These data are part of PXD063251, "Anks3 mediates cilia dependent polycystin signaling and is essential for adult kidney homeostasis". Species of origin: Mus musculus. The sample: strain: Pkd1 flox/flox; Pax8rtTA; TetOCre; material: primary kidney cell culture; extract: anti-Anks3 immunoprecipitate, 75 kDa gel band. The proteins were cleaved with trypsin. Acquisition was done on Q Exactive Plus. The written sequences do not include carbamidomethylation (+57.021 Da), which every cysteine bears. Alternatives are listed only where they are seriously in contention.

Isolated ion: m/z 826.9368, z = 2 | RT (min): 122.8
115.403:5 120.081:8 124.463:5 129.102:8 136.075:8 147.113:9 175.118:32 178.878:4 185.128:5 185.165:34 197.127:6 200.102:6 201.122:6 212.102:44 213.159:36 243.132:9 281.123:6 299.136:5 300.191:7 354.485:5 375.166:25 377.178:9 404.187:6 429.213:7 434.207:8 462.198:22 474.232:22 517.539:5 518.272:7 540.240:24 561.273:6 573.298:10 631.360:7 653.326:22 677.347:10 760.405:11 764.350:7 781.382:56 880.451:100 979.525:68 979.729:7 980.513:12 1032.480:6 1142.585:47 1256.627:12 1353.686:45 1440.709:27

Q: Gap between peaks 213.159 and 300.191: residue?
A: A difference of 87.032 is observed; it matches serine (S), residue mass 87.032.

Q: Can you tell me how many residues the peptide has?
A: A total of 14 residues.

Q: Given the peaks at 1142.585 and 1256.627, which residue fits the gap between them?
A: The two peaks differ by 114.042; this matches asparagine (N), residue mass 114.043.

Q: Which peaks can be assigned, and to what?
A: 175.118 (y1 +R); 377.178 (y3 +SD); 540.240 (y4 +Y); 653.326 (y5 +L); 781.382 (y6 +Q); 880.451 (y7 +V); 979.525 (y8 +V); 1142.585 (y9 +Y); 1256.627 (y10 +N); 1353.686 (y11 +P); 677.347 (y11++); 1440.709 (y12 +S); 213.159 (b2 +VL); 300.191 (b3 +S); 764.350 (y6-NH3); 185.165 (a2); 201.122 (LS internal); 212.102 (PN internal); 281.123 (SPN-H2O internal); 299.136 (SPN internal); 375.166 (PNY internal); 462.198 (SPNY internal); 474.232 (PNYV internal); 136.075 (Imm-Y)

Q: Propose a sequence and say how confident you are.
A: VLSPNYVVQLYSDR
Certainty: 0.99

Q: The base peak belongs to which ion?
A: Assignment for m/z 880.451: y7, i.e. the last 7 residues (VQLYSDR), charge 1+.

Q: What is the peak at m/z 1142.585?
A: m/z 1142.585 is assigned as y9, that is, the last 9 residues (YVVQLYSDR), charge 1+.